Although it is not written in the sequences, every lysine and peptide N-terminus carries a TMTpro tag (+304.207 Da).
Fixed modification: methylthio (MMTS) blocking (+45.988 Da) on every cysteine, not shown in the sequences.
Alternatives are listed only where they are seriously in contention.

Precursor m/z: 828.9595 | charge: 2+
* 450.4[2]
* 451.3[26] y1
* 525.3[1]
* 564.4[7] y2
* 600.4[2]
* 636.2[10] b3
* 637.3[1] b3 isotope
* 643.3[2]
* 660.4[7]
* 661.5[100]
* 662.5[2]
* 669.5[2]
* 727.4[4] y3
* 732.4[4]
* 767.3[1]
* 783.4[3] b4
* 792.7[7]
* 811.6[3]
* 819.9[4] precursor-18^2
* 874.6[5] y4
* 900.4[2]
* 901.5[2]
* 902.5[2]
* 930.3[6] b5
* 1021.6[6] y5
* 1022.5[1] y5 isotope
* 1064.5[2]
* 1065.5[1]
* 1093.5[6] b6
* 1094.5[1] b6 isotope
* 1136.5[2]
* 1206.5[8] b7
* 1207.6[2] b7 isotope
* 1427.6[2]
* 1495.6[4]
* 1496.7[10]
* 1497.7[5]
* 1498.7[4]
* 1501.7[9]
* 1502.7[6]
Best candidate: SEDFFYIK (prob. 0.99)
Modified residues: only the fixed ones
Formula: C67[13C]14H119N11[15N]4O21
Monoisotopic mass: 1655.9056 Da
Mass error: -0.7 ppm
Bonds covered: 5 of 7
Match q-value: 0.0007
Protein match: Leucine zipper putative tumor suppressor 1 (LZTS1, Q9Y250)
Position in protein: 62-69
Species: Homo sapiens
Order not shown by the fragments: S1-D3

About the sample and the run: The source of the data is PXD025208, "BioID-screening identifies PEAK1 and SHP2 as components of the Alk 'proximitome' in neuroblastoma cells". The specimen is from Homo sapiens. Streptavidin pull-down of biotinylated proteins, on-bead LysC/trypsin digestion, TMTpro 16-plex labelling, high-pH reversed-phase fractionation into 5 fractions; nanoLC C18 on Orbitrap Fusion Lumos, SPS-MS3 reporter quantitation. Conditions of this sample: strain: neuroblastoma cell line expressing inducible ALK-BirA*; material: cells; extract: streptavidin pull-down of biotinylated proteins. The protein sample was treated with trypsin for digestion. Instrument: Orbitrap Fusion Lumos; fragmentation: CID. Fragment tolerance: 0.5 m/z.